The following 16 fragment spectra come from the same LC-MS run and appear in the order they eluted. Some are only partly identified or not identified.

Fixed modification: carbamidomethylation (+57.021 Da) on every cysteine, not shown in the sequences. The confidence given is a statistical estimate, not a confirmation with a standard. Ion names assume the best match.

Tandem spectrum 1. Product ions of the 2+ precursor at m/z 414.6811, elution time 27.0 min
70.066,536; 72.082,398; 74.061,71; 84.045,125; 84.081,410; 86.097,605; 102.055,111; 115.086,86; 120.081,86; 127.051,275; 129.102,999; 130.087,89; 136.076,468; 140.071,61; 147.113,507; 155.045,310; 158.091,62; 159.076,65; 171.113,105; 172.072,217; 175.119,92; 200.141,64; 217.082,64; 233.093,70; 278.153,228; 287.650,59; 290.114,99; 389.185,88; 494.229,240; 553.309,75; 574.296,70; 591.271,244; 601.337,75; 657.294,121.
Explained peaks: 147.113 y1 +K; 278.153 y2 +M; 494.229 y4 +SE; 657.294 y5 +Y; 172.072 b2 +GN; 129.102 y1-H2O; 130.087 y1-NH3; 389.185 y3-H2O; 155.045 b2-NH3; 84.045 E-H2O immonium; 84.081 K-NH3 immonium; 102.055 E immonium; 136.076 Y immonium
Rank 1: GNYSEMK
Match confidence: 75%
Not ruled out: -

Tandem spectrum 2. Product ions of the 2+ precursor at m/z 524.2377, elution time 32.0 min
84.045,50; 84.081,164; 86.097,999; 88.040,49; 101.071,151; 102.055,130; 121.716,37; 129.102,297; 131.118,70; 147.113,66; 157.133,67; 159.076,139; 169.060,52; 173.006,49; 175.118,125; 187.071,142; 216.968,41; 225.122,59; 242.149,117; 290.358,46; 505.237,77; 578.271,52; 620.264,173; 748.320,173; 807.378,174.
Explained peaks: 175.118 y1 +R; 505.237 y4 +TND; 620.264 y5 +D; 748.320 y6 +Q; 187.071 b2 +DA; 169.060 b2-H2O; 88.040 a1; 159.076 a2; 242.149 internal LQ; 84.045 Q-NH3 immonium; 86.097 L/I immonium; 101.071 Q immonium
Rank 1: DALQDTNDR
Match confidence: 95%
Not ruled out: -

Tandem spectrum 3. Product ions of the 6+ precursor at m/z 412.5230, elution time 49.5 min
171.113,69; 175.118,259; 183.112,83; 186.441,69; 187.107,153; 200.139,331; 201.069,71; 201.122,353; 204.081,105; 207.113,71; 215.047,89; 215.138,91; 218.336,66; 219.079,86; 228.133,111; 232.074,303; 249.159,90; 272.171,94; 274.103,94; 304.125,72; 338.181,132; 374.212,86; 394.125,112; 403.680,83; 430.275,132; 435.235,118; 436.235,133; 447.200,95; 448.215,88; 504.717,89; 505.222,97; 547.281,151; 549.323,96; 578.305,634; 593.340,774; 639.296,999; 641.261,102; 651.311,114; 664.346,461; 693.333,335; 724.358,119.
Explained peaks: no ion series assigned
Rank 1: not identified

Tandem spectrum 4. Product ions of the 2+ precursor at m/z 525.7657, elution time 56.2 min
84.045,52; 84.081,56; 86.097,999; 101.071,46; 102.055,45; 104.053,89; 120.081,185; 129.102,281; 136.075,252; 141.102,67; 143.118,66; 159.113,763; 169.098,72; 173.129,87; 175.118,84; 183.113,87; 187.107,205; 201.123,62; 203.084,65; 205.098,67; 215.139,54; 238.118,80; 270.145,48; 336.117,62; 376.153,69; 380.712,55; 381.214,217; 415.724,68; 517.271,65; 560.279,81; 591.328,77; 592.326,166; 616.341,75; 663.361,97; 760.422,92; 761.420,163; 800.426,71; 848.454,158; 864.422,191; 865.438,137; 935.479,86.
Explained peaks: no ion series assigned
Rank 1: unknown

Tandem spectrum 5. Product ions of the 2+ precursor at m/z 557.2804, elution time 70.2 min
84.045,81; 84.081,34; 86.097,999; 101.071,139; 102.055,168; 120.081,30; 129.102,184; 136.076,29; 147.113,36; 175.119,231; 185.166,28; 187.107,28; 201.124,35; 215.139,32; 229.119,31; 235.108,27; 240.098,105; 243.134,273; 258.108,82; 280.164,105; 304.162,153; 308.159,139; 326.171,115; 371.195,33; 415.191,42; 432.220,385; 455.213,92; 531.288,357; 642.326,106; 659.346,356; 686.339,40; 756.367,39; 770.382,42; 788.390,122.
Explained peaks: no ion series assigned
Rank 1: unknown

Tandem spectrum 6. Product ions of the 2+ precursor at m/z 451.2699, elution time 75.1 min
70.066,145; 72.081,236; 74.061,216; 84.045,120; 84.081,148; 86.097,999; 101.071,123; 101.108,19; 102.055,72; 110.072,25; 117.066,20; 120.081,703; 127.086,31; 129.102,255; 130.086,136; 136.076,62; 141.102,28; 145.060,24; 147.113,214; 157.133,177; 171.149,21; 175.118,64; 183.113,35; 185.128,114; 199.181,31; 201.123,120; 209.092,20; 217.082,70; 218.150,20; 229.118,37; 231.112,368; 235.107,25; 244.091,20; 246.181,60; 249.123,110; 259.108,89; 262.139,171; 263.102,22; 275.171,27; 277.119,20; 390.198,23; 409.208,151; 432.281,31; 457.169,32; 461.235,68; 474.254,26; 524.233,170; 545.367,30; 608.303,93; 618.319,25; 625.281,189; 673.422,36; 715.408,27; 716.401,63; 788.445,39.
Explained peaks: 147.113 y1 +K; 246.181 y2 +V; 432.281 y4 +SV; 545.367 y5 +L; 673.422 y6 +Q; 788.445 y7 +D; 229.118 b2 +LD; 129.102 y1-H2O; 130.086 y1-NH3; 201.123 a2; 72.081 V immonium; 84.045 Q-NH3 immonium; 84.081 K-NH3 immonium; 86.097 L/I immonium; 101.071 Q immonium; 101.108 K immonium
Rank 1: LDQLSVVK
Match confidence: 90%
Not ruled out: -

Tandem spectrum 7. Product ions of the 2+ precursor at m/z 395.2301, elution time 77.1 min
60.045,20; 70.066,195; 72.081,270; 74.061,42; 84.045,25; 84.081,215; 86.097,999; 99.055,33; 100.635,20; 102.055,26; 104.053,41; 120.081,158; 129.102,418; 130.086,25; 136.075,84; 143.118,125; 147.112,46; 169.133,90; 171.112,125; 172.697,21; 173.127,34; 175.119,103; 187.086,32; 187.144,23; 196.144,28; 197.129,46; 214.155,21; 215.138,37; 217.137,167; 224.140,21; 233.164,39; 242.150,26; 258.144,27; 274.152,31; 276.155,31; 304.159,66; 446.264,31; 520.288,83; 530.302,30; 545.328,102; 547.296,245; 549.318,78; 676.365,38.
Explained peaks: no ion series assigned
Rank 1: unassigned

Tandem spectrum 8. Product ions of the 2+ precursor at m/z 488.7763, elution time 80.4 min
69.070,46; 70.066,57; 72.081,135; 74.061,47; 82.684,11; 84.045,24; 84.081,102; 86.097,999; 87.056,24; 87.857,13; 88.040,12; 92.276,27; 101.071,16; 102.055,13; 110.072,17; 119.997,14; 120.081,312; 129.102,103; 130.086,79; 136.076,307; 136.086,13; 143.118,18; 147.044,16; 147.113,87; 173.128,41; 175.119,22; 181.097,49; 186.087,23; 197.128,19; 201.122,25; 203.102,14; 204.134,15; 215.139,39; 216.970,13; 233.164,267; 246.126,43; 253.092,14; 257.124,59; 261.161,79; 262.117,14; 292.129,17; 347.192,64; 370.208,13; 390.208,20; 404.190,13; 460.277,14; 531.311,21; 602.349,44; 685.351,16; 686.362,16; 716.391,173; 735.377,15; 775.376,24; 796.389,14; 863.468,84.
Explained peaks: no ion series assigned
Rank 1: unidentified

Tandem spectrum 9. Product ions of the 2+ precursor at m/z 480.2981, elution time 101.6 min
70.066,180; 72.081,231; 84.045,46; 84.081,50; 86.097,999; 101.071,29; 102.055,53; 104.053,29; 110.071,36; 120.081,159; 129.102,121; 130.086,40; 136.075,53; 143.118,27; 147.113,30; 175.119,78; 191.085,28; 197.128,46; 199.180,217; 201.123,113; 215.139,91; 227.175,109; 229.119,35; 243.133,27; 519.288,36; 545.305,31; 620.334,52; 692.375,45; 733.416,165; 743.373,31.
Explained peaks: no ion series assigned
Rank 1: no peptide assigned

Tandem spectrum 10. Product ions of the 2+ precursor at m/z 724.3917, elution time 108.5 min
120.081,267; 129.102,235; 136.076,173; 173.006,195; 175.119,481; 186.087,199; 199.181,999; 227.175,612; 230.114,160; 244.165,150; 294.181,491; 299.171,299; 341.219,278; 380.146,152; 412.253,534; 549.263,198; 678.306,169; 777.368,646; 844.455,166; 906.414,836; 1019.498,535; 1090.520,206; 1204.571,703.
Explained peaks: no ion series assigned
Rank 1: no peptide assigned

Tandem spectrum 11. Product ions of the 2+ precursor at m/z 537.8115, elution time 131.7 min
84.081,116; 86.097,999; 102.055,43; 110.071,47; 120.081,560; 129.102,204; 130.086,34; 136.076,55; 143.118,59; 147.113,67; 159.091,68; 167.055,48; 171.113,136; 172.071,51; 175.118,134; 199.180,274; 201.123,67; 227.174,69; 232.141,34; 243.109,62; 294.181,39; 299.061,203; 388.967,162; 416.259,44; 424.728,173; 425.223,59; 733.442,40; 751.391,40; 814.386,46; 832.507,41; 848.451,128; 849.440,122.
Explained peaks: no ion series assigned
Rank 1: none found

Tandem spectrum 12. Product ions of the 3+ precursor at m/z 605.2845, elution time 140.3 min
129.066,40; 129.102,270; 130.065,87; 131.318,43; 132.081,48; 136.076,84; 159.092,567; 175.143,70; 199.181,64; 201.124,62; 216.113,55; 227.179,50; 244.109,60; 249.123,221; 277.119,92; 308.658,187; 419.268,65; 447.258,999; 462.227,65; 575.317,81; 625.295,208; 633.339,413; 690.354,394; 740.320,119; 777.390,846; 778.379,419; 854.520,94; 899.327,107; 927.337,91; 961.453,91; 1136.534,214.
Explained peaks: 462.227 y4; 625.295 y5 +Y; 740.320 y6 +D; 1136.534 y9 +PWL; 277.119 b2 +FE; 961.453 b8; 249.123 a2; 136.076 Y immonium; 159.092 W immonium
Rank 1: FEGDKTPWLDYASER
Match confidence: 90%
Not ruled out: -

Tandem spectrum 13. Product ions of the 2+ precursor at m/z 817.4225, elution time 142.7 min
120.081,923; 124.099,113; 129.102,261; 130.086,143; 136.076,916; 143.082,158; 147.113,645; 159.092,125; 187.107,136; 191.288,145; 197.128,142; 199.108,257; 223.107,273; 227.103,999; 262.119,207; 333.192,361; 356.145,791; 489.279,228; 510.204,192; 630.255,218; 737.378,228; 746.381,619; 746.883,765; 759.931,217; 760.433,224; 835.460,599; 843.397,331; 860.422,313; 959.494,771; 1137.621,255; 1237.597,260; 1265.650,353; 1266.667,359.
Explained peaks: no ion series assigned
Rank 1: no peptide assigned

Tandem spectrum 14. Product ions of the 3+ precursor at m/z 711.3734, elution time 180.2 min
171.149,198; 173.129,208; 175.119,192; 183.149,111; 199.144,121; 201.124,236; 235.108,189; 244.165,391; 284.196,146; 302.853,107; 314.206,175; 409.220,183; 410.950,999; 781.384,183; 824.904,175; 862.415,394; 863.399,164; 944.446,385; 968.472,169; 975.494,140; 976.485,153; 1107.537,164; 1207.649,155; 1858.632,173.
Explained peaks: no ion series assigned
Rank 1: none found

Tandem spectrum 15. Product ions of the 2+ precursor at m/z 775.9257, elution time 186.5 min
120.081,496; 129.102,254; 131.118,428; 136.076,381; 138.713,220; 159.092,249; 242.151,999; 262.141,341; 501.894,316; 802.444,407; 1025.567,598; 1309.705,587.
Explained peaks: 262.141 y2 +DK; 1025.567 y9; 1309.705 y12 +NGL; 242.151 b2 +LQ; 129.102 y1-H2O; 136.076 Y immonium
Rank 1: LQNGLSSIYSLIDK
Match confidence: 60%
Not ruled out: -

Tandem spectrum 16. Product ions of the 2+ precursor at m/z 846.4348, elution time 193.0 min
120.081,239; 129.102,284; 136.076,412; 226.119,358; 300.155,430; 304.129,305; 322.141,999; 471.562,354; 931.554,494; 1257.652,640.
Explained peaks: 1257.652 y11; 322.141 b3 +YGT; 129.102 y1-H2O; 304.129 b3-H2O; 226.119 internal PQ; 136.076 Y immonium
Rank 1: YGTLPQLMEQLEAAK
Match confidence: 60%
Not ruled out: -

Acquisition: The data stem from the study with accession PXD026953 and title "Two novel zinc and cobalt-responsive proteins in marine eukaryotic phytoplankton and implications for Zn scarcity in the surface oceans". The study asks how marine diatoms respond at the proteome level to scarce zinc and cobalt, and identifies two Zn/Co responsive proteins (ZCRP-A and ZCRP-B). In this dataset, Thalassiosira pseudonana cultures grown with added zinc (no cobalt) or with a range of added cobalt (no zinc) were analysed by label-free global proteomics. Recorded for this sample: organism: Thalassiosira pseudonana; strain: CCMP1335; material: whole cells; treatment: zinc added (no cobalt); time: log phase; medium: EDTA-buffered trace metal seawater medium. Digestion enzyme: trypsin. The instrument used was Q Exactive.